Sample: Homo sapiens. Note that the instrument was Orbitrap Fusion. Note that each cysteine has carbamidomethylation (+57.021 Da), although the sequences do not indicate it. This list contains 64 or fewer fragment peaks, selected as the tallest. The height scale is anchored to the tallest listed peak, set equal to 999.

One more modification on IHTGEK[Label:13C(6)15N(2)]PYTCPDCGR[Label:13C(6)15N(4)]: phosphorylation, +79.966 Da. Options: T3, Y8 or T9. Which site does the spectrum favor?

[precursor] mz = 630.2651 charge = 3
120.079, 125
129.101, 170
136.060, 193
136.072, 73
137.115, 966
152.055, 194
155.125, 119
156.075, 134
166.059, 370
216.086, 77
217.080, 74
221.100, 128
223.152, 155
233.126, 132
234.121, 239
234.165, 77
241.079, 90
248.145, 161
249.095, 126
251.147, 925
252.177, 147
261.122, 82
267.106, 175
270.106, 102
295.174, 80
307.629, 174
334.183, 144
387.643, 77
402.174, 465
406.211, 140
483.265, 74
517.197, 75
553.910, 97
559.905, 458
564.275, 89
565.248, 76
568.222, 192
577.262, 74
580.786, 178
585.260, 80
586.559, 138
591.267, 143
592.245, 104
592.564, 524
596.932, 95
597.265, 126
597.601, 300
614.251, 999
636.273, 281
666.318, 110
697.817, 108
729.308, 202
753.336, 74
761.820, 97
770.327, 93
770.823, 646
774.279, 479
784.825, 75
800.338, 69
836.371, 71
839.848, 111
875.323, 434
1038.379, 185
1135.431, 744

The modification lies on T3, hence IHT[Phospho]GEK[Label:13C(6)15N(2)]PYTCPDCGR[Label:13C(6)15N(4)]. Ion(s) y10 2+ at 636.273, y12 2+ at 729.308 and y9 at 1135.431: match for T3, no match for Y8. The assignment to T3 agrees with y10 2+ at 636.273, y7 at 875.323 and y9 at 1135.431, while the assignment to T9 does not.

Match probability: 99%
Assigned peaks:
y5 614.251
b2 251.147
y9 1135.431
y13-H3PO4 2+ 770.823
y14 3+ 592.564
y6 774.279
y3 402.174
y7 875.323
precursor-H3PO4 3+ 597.601
y10 2+ 636.273
y12 2+ 729.308
y9 2+ 568.222
y8 1038.379
y5 2+ 307.629
a2 223.152
b3-H3PO4 334.183
internal PY-CO 233.126
internal PY 261.122
internal K[Label:13C(6)15N(2)]P 234.165
y6 2+ 387.643
y4 517.197
Y immonium 136.072